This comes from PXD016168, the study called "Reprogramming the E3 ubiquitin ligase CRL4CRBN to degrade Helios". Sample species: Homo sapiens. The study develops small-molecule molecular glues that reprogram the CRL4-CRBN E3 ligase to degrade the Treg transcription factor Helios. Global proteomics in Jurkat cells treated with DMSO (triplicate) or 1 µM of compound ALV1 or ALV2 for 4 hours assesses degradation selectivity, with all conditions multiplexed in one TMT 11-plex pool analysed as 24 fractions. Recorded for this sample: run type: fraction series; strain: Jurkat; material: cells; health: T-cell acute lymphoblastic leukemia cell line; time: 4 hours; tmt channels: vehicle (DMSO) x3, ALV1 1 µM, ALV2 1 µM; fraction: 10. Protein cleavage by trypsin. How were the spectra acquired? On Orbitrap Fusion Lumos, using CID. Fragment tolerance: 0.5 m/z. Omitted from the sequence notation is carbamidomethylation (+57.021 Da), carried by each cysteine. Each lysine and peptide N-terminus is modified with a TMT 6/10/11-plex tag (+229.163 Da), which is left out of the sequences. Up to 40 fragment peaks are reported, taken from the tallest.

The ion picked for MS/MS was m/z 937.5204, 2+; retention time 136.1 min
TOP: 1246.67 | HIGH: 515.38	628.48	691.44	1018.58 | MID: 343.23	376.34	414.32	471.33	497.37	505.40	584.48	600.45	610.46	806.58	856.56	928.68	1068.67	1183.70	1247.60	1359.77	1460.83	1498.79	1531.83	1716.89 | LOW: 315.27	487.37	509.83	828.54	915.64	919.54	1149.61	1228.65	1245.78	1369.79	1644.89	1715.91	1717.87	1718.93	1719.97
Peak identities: 376.34 (y1) | 505.40 (y2) | 691.44 (y4) | 806.58 (y5) | 1018.58 (y7) | 1149.61 (y8) | 1246.67 (y9) | 1359.77 (y10) | 1460.83 (y11) | 1531.83 (y12) | 343.23 (b1) | 414.32 (b2) | 515.38 (b3) | 628.48 (b4) | 856.56 (b6) | 1068.67 (b8) | 1183.70 (b9) | 1369.79 (b11) | 1498.79 (b12) | 1228.65 (y9-H2O) | 497.37 (b3-H2O) | 610.46 (b4-H2O) | 315.27 (a1) | 600.45 (a4) | 828.54 (a6) | 928.68 (parent-H2O 2+) | 1247.60 (y9 isotope)
Best candidate: LATLPMPDDSVEK (prob. 99%)
Modifications: only the fixed ones; Chemical formula: C77[13C]8H142N16[15N]2O26S; Monoisotopic mass: 1873.0272 Da; Error: -0.5 ppm; Explained intensity: 90%; Cleavages seen: 10 of 12; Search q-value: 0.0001; Source protein: PHD finger protein 20-like protein 1 (PHF20L1, A8MW92); Protein positions: 418-430; Stretches of unproven order: P7-D8, S10-V11